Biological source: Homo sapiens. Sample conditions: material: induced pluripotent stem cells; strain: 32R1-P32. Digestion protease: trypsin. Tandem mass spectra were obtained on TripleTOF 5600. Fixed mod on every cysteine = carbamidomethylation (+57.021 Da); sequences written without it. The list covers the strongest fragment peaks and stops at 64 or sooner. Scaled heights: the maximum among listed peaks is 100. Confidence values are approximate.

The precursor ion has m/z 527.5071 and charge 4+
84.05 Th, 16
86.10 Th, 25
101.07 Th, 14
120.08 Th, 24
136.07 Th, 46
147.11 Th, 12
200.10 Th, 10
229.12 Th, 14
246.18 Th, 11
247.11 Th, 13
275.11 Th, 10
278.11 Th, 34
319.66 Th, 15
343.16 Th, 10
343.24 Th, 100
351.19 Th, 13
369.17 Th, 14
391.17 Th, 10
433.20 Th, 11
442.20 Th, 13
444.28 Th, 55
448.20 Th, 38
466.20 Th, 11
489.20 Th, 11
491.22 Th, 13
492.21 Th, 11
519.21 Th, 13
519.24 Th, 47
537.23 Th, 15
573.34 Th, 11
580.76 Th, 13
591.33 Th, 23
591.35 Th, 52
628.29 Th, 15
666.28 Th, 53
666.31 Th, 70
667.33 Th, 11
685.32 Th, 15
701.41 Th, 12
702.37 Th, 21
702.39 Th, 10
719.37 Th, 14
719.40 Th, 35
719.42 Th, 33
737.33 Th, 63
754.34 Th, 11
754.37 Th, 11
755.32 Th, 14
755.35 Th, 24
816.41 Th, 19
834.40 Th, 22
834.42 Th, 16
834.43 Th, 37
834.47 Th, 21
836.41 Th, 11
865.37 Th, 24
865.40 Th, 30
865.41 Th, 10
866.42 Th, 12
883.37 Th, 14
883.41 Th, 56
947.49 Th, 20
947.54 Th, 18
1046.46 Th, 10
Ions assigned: 86.10 (immonium L/I); 101.07 (immonium Q); 120.08 (immonium F); 136.07 (immonium Y); 147.11 (y1); 200.10 (internal AQ); 229.12 (internal LD); 246.18 (y2); 278.11 (internal YN); 343.16 (internal NLD); 343.24 (y3); 369.17 (b8-H2O^2); 433.20 (b9-H2O^2); 442.20 (b9^2); 444.28 (y4); 448.20 (b5-H2O); 466.20 (b5); 492.21 (internal DQFT); 519.24 (b6-H2O); 573.34 (y5-H2O); 580.76 (b11^2); 591.35 (y5); 628.29 (b12-H2O^2); 666.31 (b7-H2O); 701.41 (y6-H2O); 702.39 (y6-NH3); 719.42 (y6); 737.33 (b8-H2O); 755.35 (b8); 816.41 (y7-H2O); 834.43 (y7); 865.40 (b9-H2O); 883.41 (b9); 1046.46 (b10)
Putative peptide: EGAAHAFAQYNLDQFTPVK
Reliability: confident, 99%
PTMs: none
Precursor mass error: -8.4 ppm
Bond coverage: 12 of 18
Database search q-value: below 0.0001
Protein match: F-actin-capping protein subunit alpha-2 (CAPZA2, P47755)
Measured neutral mass: 2105.999 Da